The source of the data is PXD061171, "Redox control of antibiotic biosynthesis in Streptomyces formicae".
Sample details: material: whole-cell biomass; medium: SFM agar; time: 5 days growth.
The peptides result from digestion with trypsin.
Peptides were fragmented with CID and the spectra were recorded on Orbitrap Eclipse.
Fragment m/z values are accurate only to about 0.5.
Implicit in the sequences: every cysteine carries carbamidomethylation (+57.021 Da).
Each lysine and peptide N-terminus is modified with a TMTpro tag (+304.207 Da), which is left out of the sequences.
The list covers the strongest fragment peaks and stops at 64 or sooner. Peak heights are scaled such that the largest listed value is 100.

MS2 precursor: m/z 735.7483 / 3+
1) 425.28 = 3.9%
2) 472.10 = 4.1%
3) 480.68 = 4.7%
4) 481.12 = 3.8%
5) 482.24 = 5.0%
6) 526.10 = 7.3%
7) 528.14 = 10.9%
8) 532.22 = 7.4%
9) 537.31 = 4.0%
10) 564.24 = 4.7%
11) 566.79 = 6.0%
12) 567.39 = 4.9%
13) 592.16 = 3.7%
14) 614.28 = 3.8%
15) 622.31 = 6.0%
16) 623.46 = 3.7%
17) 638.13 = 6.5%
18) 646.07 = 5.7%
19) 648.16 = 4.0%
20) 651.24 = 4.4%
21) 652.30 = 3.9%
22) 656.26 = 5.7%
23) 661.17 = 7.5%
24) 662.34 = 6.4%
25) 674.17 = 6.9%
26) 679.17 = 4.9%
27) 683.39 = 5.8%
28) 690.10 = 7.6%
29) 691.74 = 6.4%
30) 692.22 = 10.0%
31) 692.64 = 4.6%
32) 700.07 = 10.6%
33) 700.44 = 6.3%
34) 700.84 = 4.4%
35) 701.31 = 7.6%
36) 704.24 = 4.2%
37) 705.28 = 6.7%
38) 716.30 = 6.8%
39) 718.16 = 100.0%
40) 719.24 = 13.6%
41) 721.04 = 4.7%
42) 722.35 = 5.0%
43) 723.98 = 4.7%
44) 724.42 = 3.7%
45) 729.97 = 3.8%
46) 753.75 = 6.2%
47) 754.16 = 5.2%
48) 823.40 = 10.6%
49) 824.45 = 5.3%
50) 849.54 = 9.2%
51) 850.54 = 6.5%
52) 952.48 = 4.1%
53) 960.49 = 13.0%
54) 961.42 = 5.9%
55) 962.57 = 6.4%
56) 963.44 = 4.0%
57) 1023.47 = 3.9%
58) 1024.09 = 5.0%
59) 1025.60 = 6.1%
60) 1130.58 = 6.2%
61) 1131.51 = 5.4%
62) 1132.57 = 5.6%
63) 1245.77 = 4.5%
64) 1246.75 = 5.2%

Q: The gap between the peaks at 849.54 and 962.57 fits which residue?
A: The two peaks differ by 113.03; this matches leucine or isoleucine (L/I), residue mass 113.08.

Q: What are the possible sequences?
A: SVTSLGILGLHTAGQYGAR
Assignment confidence: confident, 99%

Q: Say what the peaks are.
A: 528.14 y10-H2O++; 537.31 y10++; 622.31 y12++; 651.24 y6; 692.22 b11++; 722.35 y7; 823.40 y8; 824.45 y8 isotope; 849.54 b6; 850.54 b6 isotope; 960.49 y9; 961.42 y9 isotope; 962.57 b7; 963.44 b7 isotope; 1130.58 y11; 1131.51 y11 isotope; 1245.77 b10

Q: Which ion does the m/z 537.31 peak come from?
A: m/z 537.31 is due to y10++, that is, the last 10 residues (LHTAGQYGAR), charge 2+.